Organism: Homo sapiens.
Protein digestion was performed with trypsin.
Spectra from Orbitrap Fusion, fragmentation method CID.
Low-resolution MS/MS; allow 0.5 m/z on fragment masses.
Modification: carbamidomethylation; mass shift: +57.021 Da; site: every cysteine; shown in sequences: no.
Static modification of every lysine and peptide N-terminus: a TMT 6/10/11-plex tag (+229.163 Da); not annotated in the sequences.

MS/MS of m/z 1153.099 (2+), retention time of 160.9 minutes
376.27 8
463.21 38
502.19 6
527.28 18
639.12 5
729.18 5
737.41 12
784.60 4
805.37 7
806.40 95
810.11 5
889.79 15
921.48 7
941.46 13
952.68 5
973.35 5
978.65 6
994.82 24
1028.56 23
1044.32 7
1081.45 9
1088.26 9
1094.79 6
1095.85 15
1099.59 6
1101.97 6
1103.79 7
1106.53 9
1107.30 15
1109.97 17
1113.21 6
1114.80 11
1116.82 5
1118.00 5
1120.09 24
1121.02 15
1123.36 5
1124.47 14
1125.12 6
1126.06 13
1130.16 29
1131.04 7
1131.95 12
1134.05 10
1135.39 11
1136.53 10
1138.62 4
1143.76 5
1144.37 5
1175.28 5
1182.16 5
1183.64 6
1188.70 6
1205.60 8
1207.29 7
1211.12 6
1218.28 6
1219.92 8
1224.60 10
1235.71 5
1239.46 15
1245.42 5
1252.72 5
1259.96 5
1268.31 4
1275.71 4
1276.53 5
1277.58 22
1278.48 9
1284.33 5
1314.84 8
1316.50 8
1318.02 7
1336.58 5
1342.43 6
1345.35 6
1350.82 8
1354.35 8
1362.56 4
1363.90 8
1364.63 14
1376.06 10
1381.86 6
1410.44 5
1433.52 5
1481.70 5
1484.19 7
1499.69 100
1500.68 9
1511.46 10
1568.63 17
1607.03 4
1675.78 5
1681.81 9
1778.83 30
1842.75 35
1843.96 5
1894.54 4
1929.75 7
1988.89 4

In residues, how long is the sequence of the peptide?
17 residues in total.

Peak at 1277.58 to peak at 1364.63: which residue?
The gap amounts to 87.05; the matching residue is serine (S) at residue mass 87.03.

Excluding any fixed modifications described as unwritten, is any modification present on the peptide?
None.

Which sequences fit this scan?
SPLPLGFSPVCDPMDSK
Posterior probability: 99%

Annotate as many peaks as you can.
  376.27 y1
  463.21 y2
  806.40 y5
  921.48 y6
  1081.45 y7
  1277.58 y9
  1364.63 y10
  1568.63 y12
  1681.81 y13
  1778.83 y14
  889.79 y14^2
  1988.89 y16
  994.82 y16^2
  527.28 b3
  737.41 b5
  941.46 b7
  1028.56 b8
  1224.60 b10
  1499.69 b12
  1842.75 b15
  1929.75 b16
  1481.70 b12-H2O
  1278.48 y9 iso1
  1500.68 b12 iso1

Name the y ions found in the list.
y1, y2, y5, y6, y7, y9, y10, y12, y13, y14 and y16.

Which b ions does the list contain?
b3, b5, b7, b8, b10, b12, b15 and b16.

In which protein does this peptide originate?
Multivesicular body subunit 12A (MVB12A, Q96EY5), residues 80 to 96.